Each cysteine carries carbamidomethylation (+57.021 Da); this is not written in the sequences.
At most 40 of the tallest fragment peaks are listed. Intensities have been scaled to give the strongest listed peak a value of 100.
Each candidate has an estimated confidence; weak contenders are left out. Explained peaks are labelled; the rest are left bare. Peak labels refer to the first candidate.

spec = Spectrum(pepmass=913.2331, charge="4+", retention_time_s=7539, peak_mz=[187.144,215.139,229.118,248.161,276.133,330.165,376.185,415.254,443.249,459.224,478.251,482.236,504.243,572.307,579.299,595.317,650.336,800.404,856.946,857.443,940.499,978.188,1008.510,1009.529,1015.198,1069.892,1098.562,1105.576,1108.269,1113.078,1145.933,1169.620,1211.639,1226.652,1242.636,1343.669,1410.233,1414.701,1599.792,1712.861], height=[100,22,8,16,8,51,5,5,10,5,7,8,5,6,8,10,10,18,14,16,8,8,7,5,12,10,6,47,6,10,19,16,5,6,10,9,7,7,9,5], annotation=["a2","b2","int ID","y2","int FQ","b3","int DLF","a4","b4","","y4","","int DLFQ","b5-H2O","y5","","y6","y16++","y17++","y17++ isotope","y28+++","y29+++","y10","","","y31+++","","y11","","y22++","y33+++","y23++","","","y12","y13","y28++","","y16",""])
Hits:
1) TIDLFQLGSSHILGDQVILGQATHPTSAVATTETK [99%]
Modifications: none
Theoretical neutral mass: 3648.8999 Da
Explained intensity: 86%
Protein match: Cyclic nucleotide-binding domain-containing protein (B9G79_04845, A0A1Z3N652)
Species: Bdellovibrio bacteriovorus
Stretches of unproven order: T1-I2, F5-Q6, G8-I12, G14-I18, G20-A22, T26-V29, T32-E33, T34-K35

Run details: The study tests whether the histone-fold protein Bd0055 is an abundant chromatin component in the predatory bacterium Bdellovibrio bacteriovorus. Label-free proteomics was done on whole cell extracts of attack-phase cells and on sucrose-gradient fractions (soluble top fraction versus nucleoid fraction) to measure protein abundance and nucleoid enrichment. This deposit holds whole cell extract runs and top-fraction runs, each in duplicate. Sample details: organism: Bdellovibrio bacteriovorus; material: cells; extract: whole cell extract; method: Q Exactive, HCD, 120 min gradient. Enzyme: trypsin. Which fragmentation method? HCD.